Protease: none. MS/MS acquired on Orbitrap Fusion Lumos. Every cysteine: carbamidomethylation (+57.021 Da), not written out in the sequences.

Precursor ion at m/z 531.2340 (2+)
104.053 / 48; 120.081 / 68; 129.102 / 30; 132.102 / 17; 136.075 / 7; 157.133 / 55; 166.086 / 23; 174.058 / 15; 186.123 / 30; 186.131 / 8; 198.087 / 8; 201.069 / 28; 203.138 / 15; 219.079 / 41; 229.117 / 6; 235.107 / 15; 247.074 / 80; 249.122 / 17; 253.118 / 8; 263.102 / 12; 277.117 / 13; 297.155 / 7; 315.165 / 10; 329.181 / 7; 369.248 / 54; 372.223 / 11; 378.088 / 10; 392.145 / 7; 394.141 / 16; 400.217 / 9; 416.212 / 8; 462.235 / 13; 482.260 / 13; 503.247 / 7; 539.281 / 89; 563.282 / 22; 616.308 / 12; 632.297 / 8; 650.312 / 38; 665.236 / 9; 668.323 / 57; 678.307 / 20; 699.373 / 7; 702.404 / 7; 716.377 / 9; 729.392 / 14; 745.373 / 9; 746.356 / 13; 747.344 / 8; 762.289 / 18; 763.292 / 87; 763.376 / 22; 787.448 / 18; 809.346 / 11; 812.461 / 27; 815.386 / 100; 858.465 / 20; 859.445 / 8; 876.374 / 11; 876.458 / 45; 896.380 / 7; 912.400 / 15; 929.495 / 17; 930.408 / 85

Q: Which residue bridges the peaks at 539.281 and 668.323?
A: The separation is 129.042, consistent with glutamate (E) at residue mass 129.043.

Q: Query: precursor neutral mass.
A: (m/z − 1.00728) × 2 = 1060.453 Da.

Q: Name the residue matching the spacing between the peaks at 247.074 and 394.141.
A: The residue matching the gap of 147.067 is phenylalanine (F), residue mass 147.068.

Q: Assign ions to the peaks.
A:
| m/z | ion |
|---|---|
| 166.086 | y1 |
| 253.118 | y2 |
| 482.260 | y4 |
| 539.281 | y5 |
| 668.323 | y6 |
| 815.386 | y7 |
| 247.074 | b2 |
| 394.141 | b3 |
| 809.346 | b7 |
| 896.380 | b8 |
| 235.107 | y2-H2O |
| 650.312 | y6-H2O |
| 912.400 | y8-H2O |
| 219.079 | a2 |
| 186.123 | int(GK) |
| 249.122 | int(FE-CO) |
| 263.102 | int(DF) |
| 277.117 | int(FE) |
| 297.155 | int(EGK-H2O) |
| 315.165 | int(EGK) |
| 392.145 | int(DFE) |
| 416.212 | int(EGKT) |
| 462.235 | int(FEGK) |
| 104.053 | Imm-M |
| 120.081 | Imm-F |

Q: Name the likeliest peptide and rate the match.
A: MDFEGKTSF - high

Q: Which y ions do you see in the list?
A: y1, y2, y4, y5, y6 and y7.

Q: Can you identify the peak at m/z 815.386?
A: The signal at m/z 815.386 is annotated y7: the last 7 residues (FEGKTSF), charge 1+.

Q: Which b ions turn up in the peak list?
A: b2, b3, b7 and b8.

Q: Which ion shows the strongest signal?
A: The identity of the m/z 815.386 peak is y7: the last 7 residues (FEGKTSF), charge 1+.